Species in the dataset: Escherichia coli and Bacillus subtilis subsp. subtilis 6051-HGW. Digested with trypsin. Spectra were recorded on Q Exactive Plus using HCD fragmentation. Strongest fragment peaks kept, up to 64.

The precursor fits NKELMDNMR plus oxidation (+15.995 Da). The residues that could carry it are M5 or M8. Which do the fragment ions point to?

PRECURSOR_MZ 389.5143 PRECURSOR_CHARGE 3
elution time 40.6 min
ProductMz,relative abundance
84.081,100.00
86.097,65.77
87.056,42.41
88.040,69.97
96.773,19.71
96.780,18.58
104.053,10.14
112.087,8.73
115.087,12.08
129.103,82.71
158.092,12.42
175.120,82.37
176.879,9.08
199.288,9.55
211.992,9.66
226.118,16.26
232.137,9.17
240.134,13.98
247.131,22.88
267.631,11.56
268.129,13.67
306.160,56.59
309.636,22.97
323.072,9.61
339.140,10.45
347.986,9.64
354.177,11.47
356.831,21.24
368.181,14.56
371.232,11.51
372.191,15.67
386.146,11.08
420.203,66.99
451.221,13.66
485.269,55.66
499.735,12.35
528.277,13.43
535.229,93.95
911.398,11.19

What is seen for y2 at 306.160, y3 at 420.203 and y4 at 535.229 fits M5 and does not fit M8. M5 carries the modification: NKELM(+15.99)DNMR.

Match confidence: 99%
Fragment matches:
84.081  immonium K-NH3
86.097  immonium L/I
87.056  a1
88.040  immonium D
104.053  immonium M
112.087  immonium R-NH3
158.092  y1-NH3
175.120  y1
226.118  b2-NH3
306.160  y2
354.177  b3-H2O
368.181  prec-CH4SO+++
371.232  int. KEL
372.191  b3
420.203  y3
485.269  b4
535.229  y4